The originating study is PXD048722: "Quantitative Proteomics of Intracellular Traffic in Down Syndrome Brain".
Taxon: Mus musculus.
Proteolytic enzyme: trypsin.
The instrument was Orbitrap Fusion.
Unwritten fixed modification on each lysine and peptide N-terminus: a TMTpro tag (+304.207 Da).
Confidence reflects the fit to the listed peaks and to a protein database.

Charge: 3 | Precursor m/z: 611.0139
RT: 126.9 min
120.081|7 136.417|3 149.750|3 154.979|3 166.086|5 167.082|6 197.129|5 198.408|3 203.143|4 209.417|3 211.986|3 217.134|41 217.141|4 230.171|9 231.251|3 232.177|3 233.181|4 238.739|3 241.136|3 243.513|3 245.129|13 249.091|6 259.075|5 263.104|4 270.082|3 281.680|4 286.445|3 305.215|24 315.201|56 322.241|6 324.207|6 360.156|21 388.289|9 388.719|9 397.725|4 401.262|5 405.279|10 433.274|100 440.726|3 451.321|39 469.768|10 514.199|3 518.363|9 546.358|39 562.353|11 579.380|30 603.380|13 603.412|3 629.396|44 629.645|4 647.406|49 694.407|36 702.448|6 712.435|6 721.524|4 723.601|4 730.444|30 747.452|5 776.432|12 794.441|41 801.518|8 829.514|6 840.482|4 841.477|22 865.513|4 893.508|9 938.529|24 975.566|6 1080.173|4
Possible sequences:
- QITM[Oxidation]VPFDQK, confident, 99%
PTMs: oxidation on M4
Molecular formula: C70[13C]14H137N15[15N]4O23S
Mass error: -0.4 ppm
Intensity explained: 73%
Backbone bonds with an ion: 9 of 9
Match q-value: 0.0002
Measured neutral mass: 1830.020 Da
Fragment annotation: 433.274 b(1), 647.406 b(3), 629.396 b(3)-18, 217.134 internal-PF-28, 794.441 b(4), 546.358 b(2), 451.321 y(1), 694.407 y(3), 579.380 y(2), 730.444 b(4)-64, 938.529 y(5), 305.215 intact tag, 841.477 y(4), 360.156 internal-PFD, 245.129 internal-PF, 776.432 b(4)-18, 562.353 y(2)-17, 469.768 y(5)(2+), 405.279 a(1), 518.363 a(2), 893.508 b(5), 120.081 immonium F, 829.514 b(5)-64, 249.091 internal-TM[Oxidation], 197.129 internal-VP, 865.513 a(5), 281.680 y(2)-17(2+), 263.104 internal-FD